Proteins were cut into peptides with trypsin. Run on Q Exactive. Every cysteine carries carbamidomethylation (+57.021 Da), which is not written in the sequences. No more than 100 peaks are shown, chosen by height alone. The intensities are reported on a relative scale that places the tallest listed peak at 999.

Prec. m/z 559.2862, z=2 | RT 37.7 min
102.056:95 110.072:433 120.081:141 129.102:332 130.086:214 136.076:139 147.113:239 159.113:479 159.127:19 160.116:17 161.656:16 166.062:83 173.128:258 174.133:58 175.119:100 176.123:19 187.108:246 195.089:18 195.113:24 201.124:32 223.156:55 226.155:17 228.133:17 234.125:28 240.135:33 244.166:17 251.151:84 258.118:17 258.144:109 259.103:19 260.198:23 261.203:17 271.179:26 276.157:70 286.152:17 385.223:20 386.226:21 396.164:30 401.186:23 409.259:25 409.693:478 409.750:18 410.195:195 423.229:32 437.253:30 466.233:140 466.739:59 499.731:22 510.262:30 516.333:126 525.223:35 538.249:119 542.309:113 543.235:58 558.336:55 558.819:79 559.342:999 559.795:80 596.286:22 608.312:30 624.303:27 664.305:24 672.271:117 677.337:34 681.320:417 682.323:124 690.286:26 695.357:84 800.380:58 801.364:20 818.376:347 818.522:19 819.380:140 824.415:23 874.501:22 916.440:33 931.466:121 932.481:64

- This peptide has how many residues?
  Number of residues: 10.

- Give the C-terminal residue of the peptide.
  Lysine, symbol K.

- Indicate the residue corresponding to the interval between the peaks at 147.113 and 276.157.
  A gap of 129.044 fits glutamine (Q) with deamidation, residue mass 129.043.

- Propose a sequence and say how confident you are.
  SVIHGNSFQ[Deamidated]K - very high

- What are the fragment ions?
  a2 at 159.113, y7^2 at 409.693, imm. H at 110.072, y6 at 681.320, y7 at 818.376, y1-H2O at 129.102, b2 at 187.108, y1 at 147.113, y1-NH3 at 130.086, y7^2 iso1 at 410.195, imm. F at 120.081, y7 iso1 at 819.380, y8^2 at 466.233, y6 iso1 at 682.323, y8 at 931.466, y2-H2O at 258.144, b7 at 695.357, int IH at 251.151, y2 at 276.157, y8^2 iso1 at 466.739, y7-H2O at 800.380, int IH-CO at 223.156, b7-H2O at 677.337, y3 at 423.229, y4 at 510.262, b6 at 608.312, b4 at 437.253, int HGNS at 396.164, y5 at 624.303, a4 at 409.259, y6-NH3 at 664.305, b8-H2O at 824.415, y7-NH3^2 at 401.186, y7-NH3 at 801.364, int GNS at 259.103, int HG at 195.089, a2 iso1 at 160.116

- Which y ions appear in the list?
  y1, y2, y3, y4, y5, y6, y7 and y8.